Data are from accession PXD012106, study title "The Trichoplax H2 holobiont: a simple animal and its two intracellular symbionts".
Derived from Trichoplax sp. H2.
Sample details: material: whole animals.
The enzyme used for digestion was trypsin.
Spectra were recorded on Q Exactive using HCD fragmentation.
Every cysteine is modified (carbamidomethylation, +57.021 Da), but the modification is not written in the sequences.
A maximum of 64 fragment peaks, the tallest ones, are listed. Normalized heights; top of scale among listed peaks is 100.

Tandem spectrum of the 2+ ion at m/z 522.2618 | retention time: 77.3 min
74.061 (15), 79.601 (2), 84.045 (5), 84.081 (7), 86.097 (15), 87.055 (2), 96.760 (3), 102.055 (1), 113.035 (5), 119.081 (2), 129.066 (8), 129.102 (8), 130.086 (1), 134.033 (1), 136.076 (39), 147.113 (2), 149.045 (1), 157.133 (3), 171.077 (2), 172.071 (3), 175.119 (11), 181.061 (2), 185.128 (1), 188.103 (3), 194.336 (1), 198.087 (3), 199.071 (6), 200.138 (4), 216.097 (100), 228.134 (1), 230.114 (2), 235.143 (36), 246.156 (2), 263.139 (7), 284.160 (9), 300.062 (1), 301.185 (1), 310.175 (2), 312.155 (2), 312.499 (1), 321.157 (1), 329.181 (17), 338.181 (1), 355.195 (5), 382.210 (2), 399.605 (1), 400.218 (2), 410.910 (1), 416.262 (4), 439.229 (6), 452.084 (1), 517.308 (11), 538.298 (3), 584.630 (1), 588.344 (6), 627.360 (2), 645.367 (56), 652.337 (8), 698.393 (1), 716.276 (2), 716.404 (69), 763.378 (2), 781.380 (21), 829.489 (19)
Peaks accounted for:
| m/z | ion |
|---|---|
| 136.076 | imm. Y |
| 235.143 | a2 |
| 781.380 | y6 |
| 74.061 | imm. T |
| 175.119 | y1 |
| 652.337 | y5 |
| 263.139 | b2 |
| 439.229 | y3 |
| 84.045 | imm. E-H2O |
| 538.298 | y4 |
| 763.378 | y6-H2O |
| 87.055 | imm. N |
| 321.157 | y2-NH3 |
| 338.181 | y2 |
| 102.055 | imm. E |
Shortlist:
* YVENVTYR (0.99)
Molecular formula: C47H70N12O15; Precursor mass error: +0.7 ppm; Matched intensity: 28%; Cleavages seen: 6 of 7; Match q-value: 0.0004; Source protein: AB hydrolase-1 domain-containing protein (TRIADDRAFT_58987, B3S480); Observed mass: 1042.509 Da; Stretches of unproven order: Y1-V2
Apparently also in the isolation window: TNIAGATAVAR (2+, m/z 522.79): b2 216.097, y2 246.156, b3 329.181, b4 400.218, y4 416.262, y5 517.308, y6 588.344, y7 645.367, y8 716.404, y9 829.489